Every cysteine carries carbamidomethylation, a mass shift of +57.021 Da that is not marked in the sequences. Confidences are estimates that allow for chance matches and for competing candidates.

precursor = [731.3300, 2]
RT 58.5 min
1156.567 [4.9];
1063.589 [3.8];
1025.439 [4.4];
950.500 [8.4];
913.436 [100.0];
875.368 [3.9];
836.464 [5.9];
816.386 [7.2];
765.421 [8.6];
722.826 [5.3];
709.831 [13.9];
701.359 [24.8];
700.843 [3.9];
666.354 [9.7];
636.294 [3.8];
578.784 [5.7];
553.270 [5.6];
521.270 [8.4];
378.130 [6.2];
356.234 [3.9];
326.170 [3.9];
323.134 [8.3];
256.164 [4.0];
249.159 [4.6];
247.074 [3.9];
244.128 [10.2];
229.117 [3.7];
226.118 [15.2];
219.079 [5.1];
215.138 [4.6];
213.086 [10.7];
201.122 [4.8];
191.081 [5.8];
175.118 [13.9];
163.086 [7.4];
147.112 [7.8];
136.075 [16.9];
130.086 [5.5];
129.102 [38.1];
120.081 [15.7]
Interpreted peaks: 120.081 imm F, 136.075 imm Y, 163.086 a1, 175.118 y1, 191.081 b1, 213.086 int PD, 244.128 int DK, 521.270 y8^2+, 578.784 y9^2+, 636.294 y10^2+, 701.359 y5, 722.826 parent-NH3^2+, 816.386 y6, 913.436 y7, 1156.567 y9
Match: [+43.0058]-FDDKPDYSYLR
P(correct): 0.99
Error: -8.0 ppm | Matched intensity: 56% | Order not shown by the fragments: Y7-L10

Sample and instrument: The sample was taken from Homo sapiens. Sample conditions: run type: fraction series; strain: HEK293; material: cells; dose: 1 mg peptide; fraction: 01. The protease here was trypsin. Ions fragmented via HCD.